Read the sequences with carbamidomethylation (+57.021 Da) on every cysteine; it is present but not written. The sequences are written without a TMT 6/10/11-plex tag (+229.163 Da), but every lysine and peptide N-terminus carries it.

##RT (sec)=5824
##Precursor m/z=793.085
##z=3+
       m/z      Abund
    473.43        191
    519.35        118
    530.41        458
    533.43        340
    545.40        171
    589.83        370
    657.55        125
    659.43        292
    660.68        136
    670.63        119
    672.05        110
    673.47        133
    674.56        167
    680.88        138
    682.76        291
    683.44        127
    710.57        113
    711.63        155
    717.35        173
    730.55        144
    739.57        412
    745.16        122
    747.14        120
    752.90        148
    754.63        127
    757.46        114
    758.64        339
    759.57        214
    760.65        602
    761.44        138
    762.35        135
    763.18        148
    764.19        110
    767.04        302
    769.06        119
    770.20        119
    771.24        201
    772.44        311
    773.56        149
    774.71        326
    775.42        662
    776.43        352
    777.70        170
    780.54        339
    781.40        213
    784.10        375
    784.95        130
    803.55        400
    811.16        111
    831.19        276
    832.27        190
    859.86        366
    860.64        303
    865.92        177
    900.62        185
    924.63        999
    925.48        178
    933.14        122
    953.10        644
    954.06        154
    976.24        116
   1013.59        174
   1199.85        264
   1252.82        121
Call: DCPDNPHIWLQLEGPK (0.99)
Modifications: only the fixed ones
Monoisotopic mass: 2376.2302 Da
Residues whose order the peaks leave open: D1-D4, N5-H7, P15-K16
Identified fragments: 473.43 = y2, 530.41 = y3, 533.43 = b7^2, 589.83 = b8^2, 659.43 = y4, 682.76 = b9^2, 717.35 = b4, 730.55 = b10-H2O^2, 739.57 = b10^2, 772.44 = y5, 773.56 = y5+i, 803.55 = b11^2, 831.19 = y12^2 or b5, 859.86 = b12^2, 900.62 = y6, 924.63 = b13^2, 953.10 = b14^2, 1013.59 = y7, 1199.85 = y8

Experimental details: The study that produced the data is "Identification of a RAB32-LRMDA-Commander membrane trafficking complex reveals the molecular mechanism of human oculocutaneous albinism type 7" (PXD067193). The sample material stems from Homo sapiens. Sample details: material: GFP-trap pulldown from cultured cells; treatment: GFP-trap pull-down; method: TMT 10plex, high-pH fractionated, SPS-MS3, Proteome Discoverer result file. Digestion protease: trypsin. Fragmentation used: CID. Fragment tolerance: 0.5 m/z.